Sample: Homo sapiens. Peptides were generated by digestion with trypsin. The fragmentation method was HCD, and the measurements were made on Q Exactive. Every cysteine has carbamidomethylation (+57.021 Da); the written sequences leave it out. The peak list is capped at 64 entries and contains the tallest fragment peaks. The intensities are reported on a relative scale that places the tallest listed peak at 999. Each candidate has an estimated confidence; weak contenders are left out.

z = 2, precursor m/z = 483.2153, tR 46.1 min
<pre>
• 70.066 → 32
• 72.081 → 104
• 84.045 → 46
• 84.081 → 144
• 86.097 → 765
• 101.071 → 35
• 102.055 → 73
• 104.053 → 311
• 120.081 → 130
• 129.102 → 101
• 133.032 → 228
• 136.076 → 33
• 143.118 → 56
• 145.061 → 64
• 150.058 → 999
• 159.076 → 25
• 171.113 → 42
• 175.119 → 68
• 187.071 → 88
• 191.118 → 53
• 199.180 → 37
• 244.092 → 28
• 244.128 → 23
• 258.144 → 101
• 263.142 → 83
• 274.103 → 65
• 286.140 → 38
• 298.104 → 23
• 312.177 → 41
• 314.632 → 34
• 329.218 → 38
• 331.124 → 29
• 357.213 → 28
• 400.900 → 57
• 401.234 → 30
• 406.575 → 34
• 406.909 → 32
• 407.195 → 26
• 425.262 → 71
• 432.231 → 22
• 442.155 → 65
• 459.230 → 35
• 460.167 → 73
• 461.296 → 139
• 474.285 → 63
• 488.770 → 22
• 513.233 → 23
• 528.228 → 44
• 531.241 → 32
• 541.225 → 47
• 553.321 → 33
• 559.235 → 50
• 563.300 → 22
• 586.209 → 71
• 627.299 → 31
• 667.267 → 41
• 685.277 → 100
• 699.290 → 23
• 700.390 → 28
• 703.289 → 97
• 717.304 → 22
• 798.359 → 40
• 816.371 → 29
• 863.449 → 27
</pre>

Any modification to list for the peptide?
No reportable modification.

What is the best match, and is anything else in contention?
SGEGEVSGLM [very high]

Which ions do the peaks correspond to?
72.081	imm(V)
84.045	imm(E-H2O)
86.097	imm(L/I)
102.055	imm(E)
104.053	imm(M)
143.118	int GL-CO
145.061	b2
150.058	y1
159.076	int GE-CO
171.113	int GL
187.071	int GE
244.092	int GEG
244.128	int VSG
258.144	int SGL
263.142	y2
274.103	b3
286.140	int GEV
331.124	b4
357.213	int VSGL
407.195	y4
442.155	b5-H2O
460.167	b5
531.241	a6
541.225	b6-H2O
559.235	b6
685.277	b8-H2O
703.289	b8
798.359	b9-H2O
816.371	b9

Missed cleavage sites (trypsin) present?
No site was missed.